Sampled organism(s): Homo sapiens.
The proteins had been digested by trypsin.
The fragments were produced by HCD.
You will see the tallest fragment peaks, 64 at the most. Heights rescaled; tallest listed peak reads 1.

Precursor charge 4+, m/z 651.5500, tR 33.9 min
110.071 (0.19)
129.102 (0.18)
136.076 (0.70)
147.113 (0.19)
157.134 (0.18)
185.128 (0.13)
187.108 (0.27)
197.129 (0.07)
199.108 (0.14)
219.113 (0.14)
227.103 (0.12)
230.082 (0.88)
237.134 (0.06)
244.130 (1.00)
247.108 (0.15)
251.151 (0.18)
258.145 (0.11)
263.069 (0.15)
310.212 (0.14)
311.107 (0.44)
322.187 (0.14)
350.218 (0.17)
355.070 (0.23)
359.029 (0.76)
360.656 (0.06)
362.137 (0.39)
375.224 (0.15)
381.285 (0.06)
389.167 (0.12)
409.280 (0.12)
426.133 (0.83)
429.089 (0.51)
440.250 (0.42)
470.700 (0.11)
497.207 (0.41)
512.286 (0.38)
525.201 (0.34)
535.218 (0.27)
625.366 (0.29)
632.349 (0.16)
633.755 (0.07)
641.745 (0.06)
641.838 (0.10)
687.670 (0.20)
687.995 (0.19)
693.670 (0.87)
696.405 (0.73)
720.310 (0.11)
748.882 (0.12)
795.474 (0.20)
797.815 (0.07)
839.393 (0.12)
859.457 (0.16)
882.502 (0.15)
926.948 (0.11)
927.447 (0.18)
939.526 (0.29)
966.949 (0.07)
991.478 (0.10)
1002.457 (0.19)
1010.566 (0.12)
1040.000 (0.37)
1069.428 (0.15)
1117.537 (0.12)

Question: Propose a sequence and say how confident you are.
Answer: YM[Oxidation]DVPENNQHGYEAGSVALHVEK
ID confidence: 0.90

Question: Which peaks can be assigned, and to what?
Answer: 147.113 [y(1)], 375.224 [y(3)], 512.286 [y(4)], 625.366 [y(5)], 696.405 [y(6)], 795.474 [y(7)], 882.502 [y(8)], 939.526 [y(9)], 1010.566 [y(10)], 748.882 [y(14)++], 926.948 [y(17)++], 991.478 [y(18)++], 1040.000 [y(19)++], 693.670 [y(19)+++], 311.107 [b(2)], 426.133 [b(3)], 525.201 [b(4)], 129.102 [y(1)-H2O], 258.145 [y(2)-H2O], 247.108 [b(2)-CH4SO], 362.137 [b(3)-CH4SO], 497.207 [a(4)], 157.134 [int(AL-CO)], 185.128 [int(AL)], 187.108 [int(SV)], 197.129 [int(VP)], 199.108 [int(PE-CO)], 227.103 [int(PE)], 237.134 [int(HV)], 244.130 [int(GSV)], 251.151 [int(LH)], 263.069 [int(M[Oxidation]D)], 322.187 [int(ALH)], 350.218 [int(LHV)], 720.310 [int(PENNQH)], 110.071 [H immonium], 136.076 [Y immonium], 927.447 [y(17)++ isotope]